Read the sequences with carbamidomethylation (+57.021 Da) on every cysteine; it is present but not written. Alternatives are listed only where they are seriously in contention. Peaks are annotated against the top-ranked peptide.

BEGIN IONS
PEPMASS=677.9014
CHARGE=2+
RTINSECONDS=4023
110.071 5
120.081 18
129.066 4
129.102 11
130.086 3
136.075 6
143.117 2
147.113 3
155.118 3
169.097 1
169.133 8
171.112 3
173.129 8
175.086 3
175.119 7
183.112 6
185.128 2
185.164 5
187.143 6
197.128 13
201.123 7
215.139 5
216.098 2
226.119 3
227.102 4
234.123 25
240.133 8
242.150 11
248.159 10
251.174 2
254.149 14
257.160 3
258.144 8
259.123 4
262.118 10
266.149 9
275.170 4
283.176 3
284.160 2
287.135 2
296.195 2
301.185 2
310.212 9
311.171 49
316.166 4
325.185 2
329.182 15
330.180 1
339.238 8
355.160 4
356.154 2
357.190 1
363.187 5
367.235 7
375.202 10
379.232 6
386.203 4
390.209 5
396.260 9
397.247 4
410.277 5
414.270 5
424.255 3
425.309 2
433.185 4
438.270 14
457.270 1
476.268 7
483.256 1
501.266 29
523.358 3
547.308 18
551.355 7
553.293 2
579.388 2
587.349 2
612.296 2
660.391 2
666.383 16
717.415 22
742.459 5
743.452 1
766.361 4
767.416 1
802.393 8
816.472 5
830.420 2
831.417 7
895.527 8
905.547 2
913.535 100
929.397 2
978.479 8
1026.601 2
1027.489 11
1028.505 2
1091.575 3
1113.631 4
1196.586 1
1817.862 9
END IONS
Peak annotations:
- 147.113: y1+
- 248.159: y2+
- 363.187: y3+
- 476.268: y4+
- 547.308: y5+
- 660.391: y6+
- 717.415: y7+
- 816.472: y8+
- 913.535: y9+
- 457.270: y9++
- 129.066: b2+
- 242.150: b3+
- 329.182: b4+
- 129.102: y1-H2O+
- 130.086: y1-NH3+
- 895.527: y9-H2O+
- 311.171: b4-H2O+
- 424.255: b5-H2O+
- 301.185: a4+
- 240.133: int. GLS-H2O
- 254.149: int. PVG
- 258.144: int. GLS
- 310.212: int. IPV
- 367.235: int. IPVG
- 438.270: int. PVGIA
- 551.355: int. PVGIAL
Peptide: AGLSIPVGIALDTK [0.99]
Modified residues: none
Formula: C61H107N15O19
Theoretical neutral mass: 1353.7868 Da
Precursor error: +1.1 ppm
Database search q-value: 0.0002
Source protein: Pyruvate kinase (LOC552007, A0A7M7LRZ9)
Position in protein: 145-158
Taxon: Apis mellifera
Measured neutral mass: 1353.788 Da

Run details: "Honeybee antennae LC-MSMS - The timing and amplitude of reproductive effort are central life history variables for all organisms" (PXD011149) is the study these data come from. The sample comes from Apis mellifera. Peptides were produced with trypsin as the protease. The experiment used Q Exactive as its mass spectrometer.